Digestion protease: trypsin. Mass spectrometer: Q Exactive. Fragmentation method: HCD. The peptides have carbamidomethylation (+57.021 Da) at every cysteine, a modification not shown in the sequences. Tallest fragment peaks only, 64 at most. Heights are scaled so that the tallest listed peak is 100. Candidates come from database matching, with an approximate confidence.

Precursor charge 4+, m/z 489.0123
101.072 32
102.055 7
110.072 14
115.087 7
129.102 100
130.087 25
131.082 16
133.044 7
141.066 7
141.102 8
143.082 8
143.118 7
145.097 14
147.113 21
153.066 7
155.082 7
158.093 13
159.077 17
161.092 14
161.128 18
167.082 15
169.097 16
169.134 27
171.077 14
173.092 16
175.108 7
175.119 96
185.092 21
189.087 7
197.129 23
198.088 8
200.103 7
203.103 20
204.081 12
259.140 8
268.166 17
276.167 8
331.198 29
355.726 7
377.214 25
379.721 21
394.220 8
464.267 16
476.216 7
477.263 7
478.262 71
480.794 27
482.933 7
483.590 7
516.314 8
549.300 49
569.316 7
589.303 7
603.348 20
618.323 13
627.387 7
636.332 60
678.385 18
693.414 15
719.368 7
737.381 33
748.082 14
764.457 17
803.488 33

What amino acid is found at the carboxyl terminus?
R, arginine.

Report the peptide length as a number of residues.
The peptide is 19 residues long.

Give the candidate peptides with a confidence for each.
KKPATTTAQSTTTSATTTR (prob. 99%)

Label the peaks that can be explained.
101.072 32 imm. Q
102.055 7 unknown
110.072 14 unknown
115.087 7 unknown
129.102 100 b2++
130.087 25 unknown
131.082 16 internal SA-CO
133.044 7 unknown
141.066 7 internal SA-H2O
141.102 8 internal PA-CO
143.082 8 unknown
143.118 7 unknown
145.097 14 internal AT-CO
147.113 21 unknown
153.066 7 unknown
155.082 7 internal AT-H2O
158.093 13 y1-NH3+
159.077 17 internal SA
161.092 14 internal ST-CO
161.128 18 unknown
167.082 15 unknown
169.097 16 internal PA
169.134 27 unknown
171.077 14 internal ST-H2O
173.092 16 internal AT
175.108 7 internal TT-CO
175.119 96 y1+
185.092 21 internal TT-H2O
189.087 7 internal ST
197.129 23 unknown
198.088 8 unknown
200.103 7 internal AQ
203.103 20 internal TT
204.081 12 unknown
259.140 8 y2-NH3+
268.166 17 unknown
276.167 8 y2+
331.198 29 unknown
355.726 7 unknown
377.214 25 y3+
379.721 21 unknown
394.220 8 unknown
464.267 16 b9++
476.216 7 unknown
477.263 7 unknown
478.262 71 y4+
480.794 27 unknown
482.933 7 unknown
483.590 7 unknown
516.314 8 unknown
549.300 49 y5+
569.316 7 unknown
589.303 7 unknown
603.348 20 unknown
618.323 13 y6-H2O+
627.387 7 b6+
636.332 60 y6+
678.385 18 unknown
693.414 15 unknown
719.368 7 y7-H2O+
737.381 33 y7+
748.082 14 unknown
764.457 17 unknown
803.488 33 unknown

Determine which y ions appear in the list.
y1, y2, y3, y4, y5, y6 and y7.